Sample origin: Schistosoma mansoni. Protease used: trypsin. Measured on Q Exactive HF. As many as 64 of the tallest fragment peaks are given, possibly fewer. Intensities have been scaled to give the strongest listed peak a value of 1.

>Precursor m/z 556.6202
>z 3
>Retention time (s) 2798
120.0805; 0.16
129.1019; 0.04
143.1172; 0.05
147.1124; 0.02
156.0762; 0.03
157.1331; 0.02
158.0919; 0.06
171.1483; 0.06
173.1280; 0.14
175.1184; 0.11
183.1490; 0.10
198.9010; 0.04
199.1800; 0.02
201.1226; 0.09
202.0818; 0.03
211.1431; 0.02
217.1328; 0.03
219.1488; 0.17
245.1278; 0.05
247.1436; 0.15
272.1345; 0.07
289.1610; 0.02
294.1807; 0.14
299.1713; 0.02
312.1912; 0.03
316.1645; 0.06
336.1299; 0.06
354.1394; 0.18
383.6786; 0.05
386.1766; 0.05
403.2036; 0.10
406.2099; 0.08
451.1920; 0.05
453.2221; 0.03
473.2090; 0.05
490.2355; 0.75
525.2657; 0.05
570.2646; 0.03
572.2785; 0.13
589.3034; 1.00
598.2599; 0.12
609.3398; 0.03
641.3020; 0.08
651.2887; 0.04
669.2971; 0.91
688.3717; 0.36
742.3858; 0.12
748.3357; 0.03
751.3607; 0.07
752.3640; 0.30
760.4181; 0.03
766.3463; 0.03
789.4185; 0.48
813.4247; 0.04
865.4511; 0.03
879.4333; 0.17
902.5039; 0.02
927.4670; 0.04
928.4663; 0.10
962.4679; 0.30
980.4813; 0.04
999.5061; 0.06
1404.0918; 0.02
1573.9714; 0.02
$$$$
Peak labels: immonium F = 120.0805; y1-17 = 158.0919; internal-TV-28 = 173.1280; y1 = 175.1184; internal-PI-28 = 183.1490; internal-TV = 201.1226; internal-SN = 202.0818; internal-PI = 211.1431; internal-PF-28 = 217.1328; internal-PF = 245.1278; y2-17 = 272.1345; y2 = 289.1610; internal-PIT-18 = 294.1807; internal-PIT = 312.1912; internal-PFA = 316.1645; b3-18 = 336.1299; b3 = 354.1394; b7^2+ = 383.6786; y3-17 = 386.1766; y3 = 403.2036; b4 = 451.1920; internal-HPFA = 453.2221; y4-17 = 473.2090; y4 = 490.2355; a5 = 570.2646; y5-17 = 572.2785; y5 = 589.3034; b5 = 598.2599; y11^2+ = 609.3398; a6 = 641.3020; b6-18 = 651.2887; b6 = 669.2971; y6 = 688.3717; b7-18 = 748.3357; b7 = 766.3463; y7 = 789.4185; b8 = 879.4333; y8 = 902.5039; b9-18 = 962.4679; b9 = 980.4813
Ranking:
#1 TDHPFAPITVVSNNR | 0.99
Intensity explained: 79%
Bond coverage: 12 of 14
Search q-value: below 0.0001
Protein: Putative gelsolin (G4VIJ1)
Neutral mass: 1666.839 Da